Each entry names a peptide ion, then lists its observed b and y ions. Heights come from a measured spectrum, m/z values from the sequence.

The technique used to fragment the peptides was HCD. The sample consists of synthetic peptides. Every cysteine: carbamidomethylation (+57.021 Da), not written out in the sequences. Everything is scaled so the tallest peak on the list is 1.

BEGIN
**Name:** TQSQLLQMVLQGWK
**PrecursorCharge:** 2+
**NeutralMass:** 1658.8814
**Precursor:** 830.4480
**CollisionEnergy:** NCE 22
147.11	0.32 "y1"
230.11	0.81 "b2"
317.15	0.16 "b3"
333.19	0.11 "y2"
390.21	0.65 "y3"
445.20	0.22 "b4"
518.27	0.42 "y4"
558.29	0.50 "b5"
631.36	0.55 "y5"
671.37	0.40 "b6"
672.38	0.11 "y11++"
715.89	0.25 "y12++"
730.42	0.33 "y6"
779.92	0.07 "y13++"
799.43	0.25 "b7"
861.47	0.63 "y7"
930.47	0.19 "b8"
989.52	1.00 "y8"
1029.54	0.35 "b9"
1102.61	0.81 "y9"
1142.62	0.23 "b10"
1215.69	0.42 "y10"
1270.68	0.27 "b11"
1327.70	0.10 "b12"
1343.75	0.21 "y11"
1430.78	0.88 "y12"
1513.78	0.26 "b13"
END

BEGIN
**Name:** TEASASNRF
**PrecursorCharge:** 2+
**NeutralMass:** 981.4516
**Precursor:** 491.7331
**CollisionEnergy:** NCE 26
231.10	0.61 "b2"
302.13	0.15 "b3"
376.69	0.02 "y7++"
389.17	0.03 "b4"
409.19	0.02 "b8++"
436.23	0.03 "y3"
441.21	0.01 "y8++"
460.20	0.02 "b5"
523.26	0.18 "y4"
594.30	0.18 "y5"
681.33	0.38 "y6"
752.37	1.00 "y7"
881.41	0.03 "y8"
END

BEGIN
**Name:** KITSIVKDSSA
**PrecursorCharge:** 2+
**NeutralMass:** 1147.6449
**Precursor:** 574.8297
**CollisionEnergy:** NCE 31
177.09	0.12 "y2"
242.19	0.27 "b2"
264.12	0.04 "y3"
343.23	0.11 "b3"
379.15	0.04 "y4"
385.76	0.02 "b7++"
430.27	0.02 "b4"
443.27	0.07 "b8++"
486.79	0.12 "b9++"
507.24	0.37 "y5"
530.31	0.09 "b10++"
543.35	0.12 "b5"
606.31	0.32 "y6"
642.42	0.14 "b6"
719.39	0.16 "y7"
770.51	0.04 "b7"
806.43	0.21 "y8"
885.54	0.05 "b8"
907.47	1.00 "y9"
972.57	0.04 "b9"
1020.56	0.27 "y10"
END

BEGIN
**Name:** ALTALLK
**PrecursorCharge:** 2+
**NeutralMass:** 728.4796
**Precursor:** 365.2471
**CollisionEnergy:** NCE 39
147.11	0.84 "y1"
185.13	0.45 "b2"
260.20	0.96 "y2"
286.18	1.00 "b3"
373.28	0.30 "y3"
444.32	0.20 "y4"
545.37	0.27 "y5"
658.45	0.03 "y6"
END

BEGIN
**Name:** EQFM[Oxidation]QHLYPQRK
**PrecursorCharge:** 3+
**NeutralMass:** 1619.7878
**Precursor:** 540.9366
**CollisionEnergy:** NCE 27
147.11	0.06 "y1"
258.11	0.09 "b2"
264.67	0.18 "y4++"
346.20	0.07 "y5++"
402.74	0.05 "y6++"
431.27	0.02 "y3"
471.27	0.18 "y7++"
528.33	0.75 "y4"
608.82	0.46 "y9++"
682.35	1.00 "y10++"
691.39	0.23 "y5"
737.85	0.07 "b11++"
746.38	0.04 "y11++"
804.47	0.09 "y6"
941.53	0.02 "y7"
1069.59	0.01 "y8"
END

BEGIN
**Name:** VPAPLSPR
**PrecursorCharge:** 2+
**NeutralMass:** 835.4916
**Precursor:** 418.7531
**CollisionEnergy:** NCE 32
175.12	0.01 "y1"
197.13	0.15 "b2"
268.17	0.04 "b3"
272.17	0.03 "y2"
285.17	0.64 "y5++"
320.69	0.04 "y6++"
359.20	0.13 "y3"
369.22	0.14 "y7++"
472.29	0.13 "y4"
569.34	1.00 "y5"
640.38	0.44 "y6"
737.43	0.23 "y7"
END

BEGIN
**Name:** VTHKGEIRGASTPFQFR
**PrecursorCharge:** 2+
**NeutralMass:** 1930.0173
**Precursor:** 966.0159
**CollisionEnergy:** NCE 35
175.12	1.00 "y1"
322.19	0.20 "y2"
338.18	0.53 "b3"
450.25	0.12 "y3"
466.28	0.37 "b4"
523.30	0.15 "b5"
583.81	0.09 "y10++"
597.31	0.05 "y4"
619.34	0.08 "b12++"
640.35	0.64 "y11++"
652.34	0.29 "b6"
694.37	0.50 "y5"
733.38	0.23 "y13++"
741.40	0.12 "b14++"
765.43	0.19 "b7"
795.41	0.17 "y6"
797.43	0.23 "y14++"
805.43	0.27 "b15++"
865.96	0.31 "y15++"
878.96	0.13 "b16++"
882.45	0.26 "y7"
916.48	0.13 "y16++"
921.53	0.28 "b8"
953.48	0.13 "y8"
1010.51	0.84 "y9"
1237.66	0.21 "b12"
1279.69	0.06 "y11"
1481.79	0.09 "b14"
1609.84	0.06 "b15"
1756.91	0.07 "b16"
END

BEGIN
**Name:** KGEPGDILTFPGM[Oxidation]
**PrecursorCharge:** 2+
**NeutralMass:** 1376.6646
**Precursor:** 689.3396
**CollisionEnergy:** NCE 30
166.05	0.14 "y1"
223.07	0.12 "y2"
315.17	0.04 "b3"
320.13	1.00 "y3"
467.20	0.10 "y4"
584.27	0.03 "b6"
681.33	0.01 "y6"
697.35	0.05 "b7"
810.44	0.05 "b8"
911.48	0.07 "b9"
1058.55	0.33 "b10"
1212.63	0.02 "b12"
END

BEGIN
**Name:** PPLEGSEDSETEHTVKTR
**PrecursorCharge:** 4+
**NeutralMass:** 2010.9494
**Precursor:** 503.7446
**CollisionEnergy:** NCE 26
175.12	0.02 "y1"
276.17	0.03 "y2"
302.69	0.02 "y5++"
308.20	0.07 "b3"
324.51	0.05 "y8+++"
367.53	0.02 "y9+++"
371.22	0.12 "y6++"
396.54	0.27 "y10+++"
404.26	0.04 "y3"
434.88	0.24 "y11+++"
435.74	0.11 "y7++"
437.24	0.13 "b4"
477.90	0.02 "y12+++"
486.27	1.00 "y8++"
494.26	0.24 "b5"
503.33	0.04 "y4"
506.91	0.03 "y13+++"
550.79	0.52 "y9++"
581.29	0.43 "b6"
594.30	0.94 "y10++"
604.38	0.06 "y5"
638.97	0.09 "y17+++"
651.82	0.94 "y11++"
710.34	0.34 "b7"
716.34	0.11 "y12++"
741.44	0.04 "y6"
825.36	0.38 "b8"
870.48	0.02 "y7"
912.39	0.07 "b9"
1041.44	0.02 "b10"
END